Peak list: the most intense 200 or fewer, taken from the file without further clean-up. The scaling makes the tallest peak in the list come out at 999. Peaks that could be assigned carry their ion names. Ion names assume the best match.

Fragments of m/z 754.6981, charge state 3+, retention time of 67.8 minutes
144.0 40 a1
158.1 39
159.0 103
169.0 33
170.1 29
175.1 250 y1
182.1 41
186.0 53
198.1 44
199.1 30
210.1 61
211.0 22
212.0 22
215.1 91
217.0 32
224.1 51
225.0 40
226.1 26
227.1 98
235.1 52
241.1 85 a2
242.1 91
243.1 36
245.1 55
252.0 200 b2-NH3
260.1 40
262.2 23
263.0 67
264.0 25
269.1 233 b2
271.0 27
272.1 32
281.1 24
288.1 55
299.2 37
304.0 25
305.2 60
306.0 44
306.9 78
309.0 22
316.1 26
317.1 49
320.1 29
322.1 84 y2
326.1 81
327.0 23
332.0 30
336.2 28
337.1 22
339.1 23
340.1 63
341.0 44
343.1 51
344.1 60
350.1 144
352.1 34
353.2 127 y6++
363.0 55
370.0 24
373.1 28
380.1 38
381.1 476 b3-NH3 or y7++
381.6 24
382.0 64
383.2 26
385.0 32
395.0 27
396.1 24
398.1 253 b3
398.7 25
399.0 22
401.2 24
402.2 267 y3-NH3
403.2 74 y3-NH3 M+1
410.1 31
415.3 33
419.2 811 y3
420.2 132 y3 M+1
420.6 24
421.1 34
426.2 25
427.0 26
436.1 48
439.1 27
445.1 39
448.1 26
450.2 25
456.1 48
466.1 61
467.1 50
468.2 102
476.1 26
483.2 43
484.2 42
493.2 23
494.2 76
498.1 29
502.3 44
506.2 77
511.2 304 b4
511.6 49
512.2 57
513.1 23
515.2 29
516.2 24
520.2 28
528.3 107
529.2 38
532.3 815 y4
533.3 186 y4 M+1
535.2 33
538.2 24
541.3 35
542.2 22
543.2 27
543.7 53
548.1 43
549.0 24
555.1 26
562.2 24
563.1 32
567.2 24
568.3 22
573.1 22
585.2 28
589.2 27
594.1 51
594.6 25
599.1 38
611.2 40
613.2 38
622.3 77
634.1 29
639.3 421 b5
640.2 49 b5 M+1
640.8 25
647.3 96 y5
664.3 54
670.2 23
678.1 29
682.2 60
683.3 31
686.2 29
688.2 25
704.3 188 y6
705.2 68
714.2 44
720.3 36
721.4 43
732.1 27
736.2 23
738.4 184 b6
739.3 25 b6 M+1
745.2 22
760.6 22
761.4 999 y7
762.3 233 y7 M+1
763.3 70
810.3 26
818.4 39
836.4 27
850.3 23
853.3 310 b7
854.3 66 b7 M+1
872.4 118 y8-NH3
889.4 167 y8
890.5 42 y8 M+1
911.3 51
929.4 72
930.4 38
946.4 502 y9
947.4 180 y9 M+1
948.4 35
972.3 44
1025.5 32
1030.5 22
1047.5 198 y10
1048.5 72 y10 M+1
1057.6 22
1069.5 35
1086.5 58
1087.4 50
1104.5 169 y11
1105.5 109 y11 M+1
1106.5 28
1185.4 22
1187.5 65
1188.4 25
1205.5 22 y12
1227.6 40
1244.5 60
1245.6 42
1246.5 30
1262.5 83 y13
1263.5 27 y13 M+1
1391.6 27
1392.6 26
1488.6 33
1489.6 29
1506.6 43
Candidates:
#1 [Carbamidomethyl]-NPELQVDFGTGTGQGGDIPFR (likely, 75%)
#2 none of these (unlikely, 25%)

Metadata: Cleaved with trypsin. Frag. method: HCD. Fragment masses are of low resolution, good to about 0.5 m/z.